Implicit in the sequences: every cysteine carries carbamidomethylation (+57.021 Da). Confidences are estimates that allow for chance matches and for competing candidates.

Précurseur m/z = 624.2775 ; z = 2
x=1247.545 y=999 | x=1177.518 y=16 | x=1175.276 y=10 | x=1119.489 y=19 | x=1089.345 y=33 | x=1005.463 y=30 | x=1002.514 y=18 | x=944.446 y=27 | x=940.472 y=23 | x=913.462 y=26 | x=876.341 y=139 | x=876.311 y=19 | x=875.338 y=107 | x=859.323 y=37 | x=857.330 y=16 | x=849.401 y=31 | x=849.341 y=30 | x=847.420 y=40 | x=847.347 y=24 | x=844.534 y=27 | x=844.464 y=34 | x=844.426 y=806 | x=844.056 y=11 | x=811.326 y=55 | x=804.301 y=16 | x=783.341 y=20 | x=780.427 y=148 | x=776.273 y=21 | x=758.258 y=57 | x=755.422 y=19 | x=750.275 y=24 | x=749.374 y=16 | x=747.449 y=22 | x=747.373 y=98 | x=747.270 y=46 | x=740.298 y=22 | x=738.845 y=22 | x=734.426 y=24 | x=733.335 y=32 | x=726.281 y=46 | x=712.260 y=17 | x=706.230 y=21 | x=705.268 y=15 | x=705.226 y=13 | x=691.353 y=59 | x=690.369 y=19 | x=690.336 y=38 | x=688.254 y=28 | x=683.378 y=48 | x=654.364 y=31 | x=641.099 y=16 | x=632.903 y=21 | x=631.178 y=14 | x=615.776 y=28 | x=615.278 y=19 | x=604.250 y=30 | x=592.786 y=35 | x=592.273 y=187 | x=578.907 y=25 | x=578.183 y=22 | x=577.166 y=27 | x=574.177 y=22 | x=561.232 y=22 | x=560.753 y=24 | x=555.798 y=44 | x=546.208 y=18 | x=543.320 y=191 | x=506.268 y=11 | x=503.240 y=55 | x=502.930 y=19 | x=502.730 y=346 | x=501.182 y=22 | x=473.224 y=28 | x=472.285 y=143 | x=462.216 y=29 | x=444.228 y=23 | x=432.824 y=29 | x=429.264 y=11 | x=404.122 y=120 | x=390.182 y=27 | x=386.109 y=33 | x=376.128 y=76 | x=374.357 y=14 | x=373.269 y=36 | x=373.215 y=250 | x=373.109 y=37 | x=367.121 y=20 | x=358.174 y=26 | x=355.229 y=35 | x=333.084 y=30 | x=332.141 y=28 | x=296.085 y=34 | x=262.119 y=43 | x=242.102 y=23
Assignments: 373.22 (y(3)) | 472.29 (y(4)) | 501.18 (b(4)) | 502.73 (y(9)++) | 543.32 (y(5)) | 615.28 (p-H2O++) | 615.78 (p-NH3++) | 683.38 (y(7)-CH4SO) | 705.23 (b(6)) | 747.37 (y(7)) | 758.26 (b(7)-H2O) | 776.27 (b(7)) | 780.43 (y(8)-CH4SO) | 844.43 (y(8)) | 847.35 (a(8)) | 857.33 (b(8)-H2O) | 875.34 (b(8)) | 1247.55 (p)
Plausible peptides:
#1 GWCPGM[Oxidation]AVPTR | 90%
Chemical formula: C53H82N16O15S2 | Error: -14.6 ppm | Share of listed intensity explained: 58% | Bond coverage: 6 of 10 | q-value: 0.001 | Measured neutral mass: 1246.540 Da | Stretches of unproven order: G1-W2, G5-M6, P9-R11

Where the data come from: The proteins were cleaved with trypsin. Spectra were acquired by CID fragmentation; the instrument was timsTOF Pro.